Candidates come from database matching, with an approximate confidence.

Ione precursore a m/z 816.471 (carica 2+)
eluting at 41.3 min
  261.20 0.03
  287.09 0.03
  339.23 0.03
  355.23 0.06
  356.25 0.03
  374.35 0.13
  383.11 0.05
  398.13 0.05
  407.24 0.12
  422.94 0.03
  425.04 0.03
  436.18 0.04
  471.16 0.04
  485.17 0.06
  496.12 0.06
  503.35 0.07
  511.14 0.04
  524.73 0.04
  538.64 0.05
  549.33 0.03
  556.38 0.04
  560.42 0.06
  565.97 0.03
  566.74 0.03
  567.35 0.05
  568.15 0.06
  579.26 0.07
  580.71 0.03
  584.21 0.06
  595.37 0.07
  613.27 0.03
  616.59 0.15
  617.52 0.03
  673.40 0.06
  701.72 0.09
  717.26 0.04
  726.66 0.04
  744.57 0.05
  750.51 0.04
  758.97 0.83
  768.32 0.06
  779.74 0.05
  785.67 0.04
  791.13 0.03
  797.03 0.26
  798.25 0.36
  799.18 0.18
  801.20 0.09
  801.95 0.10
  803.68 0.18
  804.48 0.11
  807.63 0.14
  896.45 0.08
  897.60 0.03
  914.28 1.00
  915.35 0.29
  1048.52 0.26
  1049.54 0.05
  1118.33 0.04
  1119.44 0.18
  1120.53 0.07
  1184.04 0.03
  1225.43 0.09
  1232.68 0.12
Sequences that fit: {"DNGLLAK[Label:13C(6)]PTHGDIIR[Label:13C(6)]": 0.99}
Mods: a heavy SILAC label on K7 and a heavy SILAC label on R15
Formula: C58[13C]12H118N22O22
Monoisotopic mass: 1630.9194 Da
Intensity explained: 67%
Bonds covered: 9 of 14
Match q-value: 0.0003
Protein: Ornithine aminotransferase, mitochondrial (Oat, P29758)
Residues: 399-413
Measured neutral mass: 1630.927 Da
Order not shown by the fragments: P8-H10, G11-D12, I13-R15
Annotation: 407.24 -> y3, 579.26 -> y5, 914.28 -> y8, 1048.52 -> y9, 524.73 -> y9(2+), 1119.44 -> y10, 560.42 -> y10(2+), 1232.68 -> y11, 616.59 -> y11(2+), 673.40 -> y12(2+), 701.72 -> y13(2+), 758.97 -> y14(2+), 287.09 -> b3, 584.21 -> b6, 1225.43 -> b12, 896.45 -> y8-18, 383.11 -> b4-17, 496.12 -> b5-17, 798.25 -> b8-17, 485.17 -> a5, 807.63 -> precursor-18(2+), 799.18 -> b8-17+i, 897.60 -> y8-18+i, 915.35 -> y8+i, 1049.54 -> y9+i, 1120.53 -> y10+i

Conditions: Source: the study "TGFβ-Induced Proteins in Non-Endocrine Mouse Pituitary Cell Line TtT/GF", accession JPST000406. Sample origin: Mus musculus. Sample details: strain: TtT/GF; material: cultured cells; silac mix: vehicle (light) and SB431542 TGFβ receptor I inhibitor (heavy); fraction: fraction 14. Cleaved with trypsin. Tandem mass spectra were obtained on LTQ Orbitrap. Low-resolution MS/MS; allow 0.5 m/z on fragment masses.